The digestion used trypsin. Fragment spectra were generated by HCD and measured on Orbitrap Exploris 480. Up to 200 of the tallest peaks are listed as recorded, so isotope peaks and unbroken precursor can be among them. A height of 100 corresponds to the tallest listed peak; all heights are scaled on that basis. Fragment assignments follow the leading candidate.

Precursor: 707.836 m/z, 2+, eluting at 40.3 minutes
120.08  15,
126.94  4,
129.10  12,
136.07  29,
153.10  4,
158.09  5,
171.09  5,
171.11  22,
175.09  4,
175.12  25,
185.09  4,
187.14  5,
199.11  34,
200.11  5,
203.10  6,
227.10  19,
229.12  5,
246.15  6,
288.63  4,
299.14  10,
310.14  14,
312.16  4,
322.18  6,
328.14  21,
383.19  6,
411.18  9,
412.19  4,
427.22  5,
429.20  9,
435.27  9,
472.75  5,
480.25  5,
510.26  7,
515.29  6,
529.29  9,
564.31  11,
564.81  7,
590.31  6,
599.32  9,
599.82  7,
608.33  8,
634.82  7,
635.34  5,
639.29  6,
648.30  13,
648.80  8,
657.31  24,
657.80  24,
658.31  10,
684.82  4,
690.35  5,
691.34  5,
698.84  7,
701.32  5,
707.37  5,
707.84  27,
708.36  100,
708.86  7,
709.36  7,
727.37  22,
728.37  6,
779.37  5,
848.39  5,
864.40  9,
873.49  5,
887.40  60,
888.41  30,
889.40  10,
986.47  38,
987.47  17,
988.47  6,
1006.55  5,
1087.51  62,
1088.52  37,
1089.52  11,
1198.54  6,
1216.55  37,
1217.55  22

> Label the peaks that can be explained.
120.08	imm F
136.07	imm Y
158.09	y1-NH3
171.11	a2
175.12	y1
199.11	b2
200.11	b2 iso1
227.10	internal PE
310.14	b3-H2O
322.18	y2
328.14	b3
411.18	b4-H2O
412.19	b4-H2O iso1
427.22	internal PETV
429.20	b4
435.27	y3
510.26	b5-H2O
564.31	y4
648.30	y10-H2O^2
648.80	y10-H2O^2 iso1
657.31	y10^2
707.84	precursor^2
727.37	y5
728.37	y5 iso1
887.40	y6
888.41	y6 iso1
889.40	y6 iso2
986.47	y7
987.47	y7 iso1
988.47	y7 iso2
1087.51	y8
1088.52	y8 iso1
1089.52	y8 iso2
1198.54	y9-H2O
1216.55	y9
1217.55	y9 iso1

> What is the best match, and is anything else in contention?
TPETVC(cam)YEIFR
Probability: 0.99
Runners-up: none